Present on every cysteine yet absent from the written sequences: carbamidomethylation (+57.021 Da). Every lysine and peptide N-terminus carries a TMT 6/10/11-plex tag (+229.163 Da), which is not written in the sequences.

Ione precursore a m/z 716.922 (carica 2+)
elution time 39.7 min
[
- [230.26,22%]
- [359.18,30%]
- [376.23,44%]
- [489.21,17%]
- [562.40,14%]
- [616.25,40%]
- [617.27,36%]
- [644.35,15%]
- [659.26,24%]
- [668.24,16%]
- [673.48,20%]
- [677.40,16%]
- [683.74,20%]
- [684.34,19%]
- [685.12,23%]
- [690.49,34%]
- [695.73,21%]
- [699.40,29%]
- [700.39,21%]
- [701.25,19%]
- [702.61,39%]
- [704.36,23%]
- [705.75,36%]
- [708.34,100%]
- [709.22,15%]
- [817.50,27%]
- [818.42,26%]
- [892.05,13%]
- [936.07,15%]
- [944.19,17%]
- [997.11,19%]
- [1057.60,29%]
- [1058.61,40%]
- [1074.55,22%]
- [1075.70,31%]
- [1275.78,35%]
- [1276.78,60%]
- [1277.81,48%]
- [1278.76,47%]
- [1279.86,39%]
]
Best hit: EQELNTLK, 95%
PTMs: only the fixed ones; Chemical formula: C57[13C]8H111N13[15N]2O20; Calculated monoisotopic mass: 1431.8339 Da; Bond coverage: 5 of 7; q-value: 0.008; Precursor neutral mass: 1431.829 Da; Stretches of unproven order: Q2-E3, N5-T6
Peak assignments:
708.34	p-H2O++
376.23	y1
616.25	b3
359.18	b1
1057.60	b7 or y7-NH3
817.50	y5
704.36	y4
1074.55	y7
489.21	y2

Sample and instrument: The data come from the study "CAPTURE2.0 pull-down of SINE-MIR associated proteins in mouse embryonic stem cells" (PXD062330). Sample: Mus musculus. Experimental condition: strain: embryonic stem cells; material: cells; extract: CAPTURE2.0 biotin pull-down (biotinylated dCas9 with MIR-targeting sgRNAs). The digesting enzyme was trypsin. Spectra were acquired by CID fragmentation; the instrument was Orbitrap Eclipse. Fragments were measured at unit resolution, so match them within 0.5 m/z.